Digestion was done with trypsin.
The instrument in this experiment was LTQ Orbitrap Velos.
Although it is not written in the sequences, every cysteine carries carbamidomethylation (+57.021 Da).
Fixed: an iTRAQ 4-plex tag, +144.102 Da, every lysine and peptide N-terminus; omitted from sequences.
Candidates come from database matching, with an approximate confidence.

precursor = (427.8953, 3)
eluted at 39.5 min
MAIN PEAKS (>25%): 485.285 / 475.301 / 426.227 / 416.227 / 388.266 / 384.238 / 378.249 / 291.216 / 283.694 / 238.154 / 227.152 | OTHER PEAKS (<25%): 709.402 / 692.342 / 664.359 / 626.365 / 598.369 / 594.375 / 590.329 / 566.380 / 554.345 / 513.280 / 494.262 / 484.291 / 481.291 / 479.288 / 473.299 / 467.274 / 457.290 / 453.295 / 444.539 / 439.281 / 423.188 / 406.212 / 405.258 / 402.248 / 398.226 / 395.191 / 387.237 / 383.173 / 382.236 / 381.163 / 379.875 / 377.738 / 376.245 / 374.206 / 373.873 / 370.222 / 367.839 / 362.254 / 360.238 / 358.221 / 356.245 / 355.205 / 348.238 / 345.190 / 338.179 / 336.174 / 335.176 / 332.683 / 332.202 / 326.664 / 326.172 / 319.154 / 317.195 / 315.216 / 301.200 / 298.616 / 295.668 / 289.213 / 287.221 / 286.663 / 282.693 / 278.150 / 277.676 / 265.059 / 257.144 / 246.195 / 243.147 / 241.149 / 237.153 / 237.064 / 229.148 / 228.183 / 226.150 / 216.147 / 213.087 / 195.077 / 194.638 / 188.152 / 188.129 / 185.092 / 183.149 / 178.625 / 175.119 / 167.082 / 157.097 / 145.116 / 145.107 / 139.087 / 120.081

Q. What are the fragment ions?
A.
188.152	a1
216.147	b1
229.148	y3-18^2
238.154	y3^2
286.663	y4-18^2
287.221	a2
291.216	y1
295.668	y4^2
315.216	b2
326.172	internal-PLD
360.238	y2-18
378.249	y2
384.238	b3-98
457.290	y3-18
475.301	y3
481.291	b4-98
590.329	y4
594.375	b5-98
709.402	b6-98

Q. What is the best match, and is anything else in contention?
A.
#1 AVS[+79.9663]PLDPSK [near certain]

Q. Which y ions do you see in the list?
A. y1, y2, y3 and y4.

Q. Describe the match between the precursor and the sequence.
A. Theory gives m/z 427.8946; the error is then +1.5 ppm.